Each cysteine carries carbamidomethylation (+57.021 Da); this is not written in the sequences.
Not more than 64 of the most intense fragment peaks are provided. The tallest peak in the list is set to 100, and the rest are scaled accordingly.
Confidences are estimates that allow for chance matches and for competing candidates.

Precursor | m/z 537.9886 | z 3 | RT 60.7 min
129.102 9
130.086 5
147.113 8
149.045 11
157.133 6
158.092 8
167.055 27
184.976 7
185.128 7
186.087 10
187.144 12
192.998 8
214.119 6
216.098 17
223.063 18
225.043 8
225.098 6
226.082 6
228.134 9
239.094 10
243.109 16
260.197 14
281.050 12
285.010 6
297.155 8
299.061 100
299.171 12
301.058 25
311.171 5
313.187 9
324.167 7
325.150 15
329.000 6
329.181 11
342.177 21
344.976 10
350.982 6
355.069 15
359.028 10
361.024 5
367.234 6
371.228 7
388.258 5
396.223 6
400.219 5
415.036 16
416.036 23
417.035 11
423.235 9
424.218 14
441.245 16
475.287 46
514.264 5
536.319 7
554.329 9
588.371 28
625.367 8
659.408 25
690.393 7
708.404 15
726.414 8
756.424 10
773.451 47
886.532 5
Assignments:
147.113  y_1
260.197  y_2
388.258  y_3
475.287  y_4
588.371  y_5
659.408  y_6
773.451  y_7
886.532  y_8
243.109  b_2
342.177  b_3
441.245  b_4
554.329  b_5
625.367  b_6
726.414  b_7
129.102  y_1-H2O
130.086  y_1-NH3
371.228  y_3-NH3
756.424  y_7-NH3
225.098  b_2-H2O
226.082  b_2-NH3
324.167  b_3-H2O
325.150  b_3-NH3
423.235  b_4-H2O
424.218  b_4-NH3
536.319  b_5-H2O
708.404  b_7-H2O
157.133  int(LA-CO)
158.092  int(NA-CO)
185.128  int(LA)
186.087  int(NA)
214.119  int(NV)
216.098  int(SQ)
228.134  int(IN)
299.171  int(INA)
311.171  int(TIN-H2O)
313.187  int(NVV)
329.181  int(TIN)
400.219  int(ATIN)
Likeliest peptide: QNVVLATINALSQLK
Probability: 99%
Modifications: none
Formula: C71H126N20O22
Calculated monoisotopic mass: 1610.9356 Da
Precursor neutral mass: 1610.944 Da

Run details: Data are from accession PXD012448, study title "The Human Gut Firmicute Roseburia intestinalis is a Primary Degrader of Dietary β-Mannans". The sample analysed here came from Roseburia intestinalis L1-82. Experimental condition: strain: L1-82; genome: PRJNA30005; medium: YCFA with 0.5% acetylated galactoglucomannan; time: mid-exponential phase. Proteins were digested with trypsin. Spectra from Q Exactive, fragmentation method HCD.